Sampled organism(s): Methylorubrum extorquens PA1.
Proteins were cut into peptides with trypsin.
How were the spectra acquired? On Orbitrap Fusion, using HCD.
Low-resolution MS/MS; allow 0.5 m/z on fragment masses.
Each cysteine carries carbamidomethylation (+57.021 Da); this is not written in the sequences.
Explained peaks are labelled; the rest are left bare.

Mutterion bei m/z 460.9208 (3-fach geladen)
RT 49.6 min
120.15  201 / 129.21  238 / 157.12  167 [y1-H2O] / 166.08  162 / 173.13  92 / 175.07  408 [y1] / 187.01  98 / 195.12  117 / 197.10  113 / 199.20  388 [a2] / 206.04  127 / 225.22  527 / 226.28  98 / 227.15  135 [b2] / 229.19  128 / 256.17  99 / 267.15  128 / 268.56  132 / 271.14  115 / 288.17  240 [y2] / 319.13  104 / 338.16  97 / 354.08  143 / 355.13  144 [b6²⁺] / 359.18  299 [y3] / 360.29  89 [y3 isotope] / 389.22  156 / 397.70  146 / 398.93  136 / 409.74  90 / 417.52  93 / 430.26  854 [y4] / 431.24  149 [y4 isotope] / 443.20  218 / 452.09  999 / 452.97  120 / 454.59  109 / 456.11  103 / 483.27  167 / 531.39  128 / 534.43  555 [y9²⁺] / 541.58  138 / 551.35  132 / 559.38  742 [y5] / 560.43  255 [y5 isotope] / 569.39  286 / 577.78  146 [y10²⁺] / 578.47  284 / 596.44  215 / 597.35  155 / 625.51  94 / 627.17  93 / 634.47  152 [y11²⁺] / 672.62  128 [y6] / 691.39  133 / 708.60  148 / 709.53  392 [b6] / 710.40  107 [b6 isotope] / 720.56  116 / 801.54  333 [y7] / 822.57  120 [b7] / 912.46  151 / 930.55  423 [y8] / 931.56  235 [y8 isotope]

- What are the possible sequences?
  LLSHEELEAALR (confidence 0.99)

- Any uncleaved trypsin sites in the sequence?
  It has none.

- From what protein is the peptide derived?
  Pyrroloquinoline-quinone synthase (pqqCD, A0A2N9ATT5), residues 16 to 27; number of other genes with the same peptide: 1.

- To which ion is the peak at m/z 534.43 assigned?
  m/z 534.43 represents y9²⁺, namely the last 9 residues (HEELEAALR), charge 2+.